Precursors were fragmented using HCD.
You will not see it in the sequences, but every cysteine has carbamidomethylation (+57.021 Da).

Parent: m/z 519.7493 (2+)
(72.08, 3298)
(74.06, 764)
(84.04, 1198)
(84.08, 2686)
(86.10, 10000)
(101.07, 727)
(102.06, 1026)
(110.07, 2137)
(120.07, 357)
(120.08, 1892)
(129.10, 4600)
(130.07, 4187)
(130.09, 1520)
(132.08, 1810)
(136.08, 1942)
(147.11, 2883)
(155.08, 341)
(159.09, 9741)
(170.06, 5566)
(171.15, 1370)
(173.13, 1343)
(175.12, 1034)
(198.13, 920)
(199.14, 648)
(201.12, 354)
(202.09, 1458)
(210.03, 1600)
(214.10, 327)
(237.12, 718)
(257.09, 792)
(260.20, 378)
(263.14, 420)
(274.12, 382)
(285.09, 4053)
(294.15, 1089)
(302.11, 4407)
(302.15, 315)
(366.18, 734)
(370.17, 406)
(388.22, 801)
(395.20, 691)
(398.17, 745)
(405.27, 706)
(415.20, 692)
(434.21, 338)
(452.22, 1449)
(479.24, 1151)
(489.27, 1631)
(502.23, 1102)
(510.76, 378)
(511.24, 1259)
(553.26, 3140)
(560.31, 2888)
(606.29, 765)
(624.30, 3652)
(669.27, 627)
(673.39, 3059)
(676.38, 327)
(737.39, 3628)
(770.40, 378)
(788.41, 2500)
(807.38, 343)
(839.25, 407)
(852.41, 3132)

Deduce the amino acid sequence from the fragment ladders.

A precursor at m/z 519.7493 with charge 2+ means a neutral mass of 1037.484 Da.

y ladder from the C-terminus, baseline water + proton = 19.018:
y1 147.11: +128.09 = K
y2 294.15: +147.04 = M(+15.99)
y3 395.20: +101.05 = T
y4 452.22: +57.02 = G
y5 553.26: +101.04 = T
y6 624.30: +71.04 = A
y7 737.39: +113.09 = L/I
y8 852.41: +115.02 = D
Interval from the last y ion to the full peptide (MH+): 186.08 = W

From the N-terminus, the b series, with one proton (1.007) as its origin:
b2 302.11: +301.10 = possibly D + W
b3 415.20: +113.09 = L/I

matched_peptide = WDLATGTM(+15.99)K; calculated_mass = 1037.485 Da. Caveat: nothing in these steps tells L from I.

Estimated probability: 99%
Fragment assignments: imm T at 74.06 | imm K-NH3 at 84.08 | imm L/I at 86.10 | y1-H2O at 129.10 | y1-NH3 at 130.09 | y1 at 147.11 | imm W at 159.09 | a2 at 274.12 | y2 at 294.15 | b2 at 302.11 | y4-CH4SO at 388.22 | y3 at 395.20 | b3 at 415.20 | y4-H2O at 434.21 | y4 at 452.22 | y5-CH4SO at 489.27 | precursor-NH3++ at 511.24 | y5 at 553.26 | y6-CH4SO at 560.31 | y6-H2O at 606.29 | y6 at 624.30 | y7-CH4SO at 673.39 | y7 at 737.39 | y8-CH4SO at 788.41 | y8 at 852.41